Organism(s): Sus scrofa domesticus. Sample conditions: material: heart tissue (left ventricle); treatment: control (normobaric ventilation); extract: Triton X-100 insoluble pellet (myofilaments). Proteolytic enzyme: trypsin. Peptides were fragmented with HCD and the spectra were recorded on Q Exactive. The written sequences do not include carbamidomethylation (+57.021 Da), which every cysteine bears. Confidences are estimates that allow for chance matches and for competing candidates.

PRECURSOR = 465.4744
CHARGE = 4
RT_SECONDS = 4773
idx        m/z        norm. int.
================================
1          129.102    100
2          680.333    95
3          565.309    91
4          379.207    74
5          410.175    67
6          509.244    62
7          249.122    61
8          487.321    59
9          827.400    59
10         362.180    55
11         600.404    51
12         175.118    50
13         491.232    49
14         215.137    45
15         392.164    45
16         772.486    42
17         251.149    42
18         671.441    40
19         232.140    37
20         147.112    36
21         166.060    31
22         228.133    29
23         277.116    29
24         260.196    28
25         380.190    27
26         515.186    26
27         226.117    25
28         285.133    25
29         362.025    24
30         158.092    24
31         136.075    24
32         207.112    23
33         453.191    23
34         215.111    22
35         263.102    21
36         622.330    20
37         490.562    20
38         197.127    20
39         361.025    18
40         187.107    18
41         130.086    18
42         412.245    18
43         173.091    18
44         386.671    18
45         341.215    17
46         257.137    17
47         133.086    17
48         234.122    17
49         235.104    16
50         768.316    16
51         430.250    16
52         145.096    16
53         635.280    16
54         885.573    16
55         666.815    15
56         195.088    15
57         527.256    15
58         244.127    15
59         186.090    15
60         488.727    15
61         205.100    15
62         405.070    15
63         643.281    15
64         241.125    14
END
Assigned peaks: 175.118 is y_1 | 232.140 is y_2 | 379.207 is y_3 | 565.309 is y_5 | 680.333 is y_6 | 827.400 is y_7 | 666.815 is y_11++ | 490.562 is y_12+++ | 277.116 is b_2 | 527.256 is b_4 | 158.092 is y_1-NH3 | 215.111 is y_2-NH3 | 362.180 is y_3-NH3 | 509.244 is b_4-H2O | 249.122 is a_2 | 380.190 is internal EIH | 515.186 is internal HFDD
Top candidate: FEIHFDDKFDVSFGR
Estimated probability: 99%
Modified residues: none; Formula: C87H119N21O25; Calculated mass: 1857.8686 Da; Error: -0.1 ppm; Share of listed intensity explained: 38%; Cleavages seen: 9 of 14; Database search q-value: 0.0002; Measured neutral mass: 1857.868 Da
Probable co-eluting peptide: HGNTVLTALGGILK [z=3] - 147.112 is y_1 | 195.088 is b_2 | 260.196 is y_2 | 410.175 is b_4 | 487.321 is y_5 | 600.404 is y_6 | 622.330 is b_6 | 671.441 is y_7 | 772.486 is y_8 | 885.573 is y_9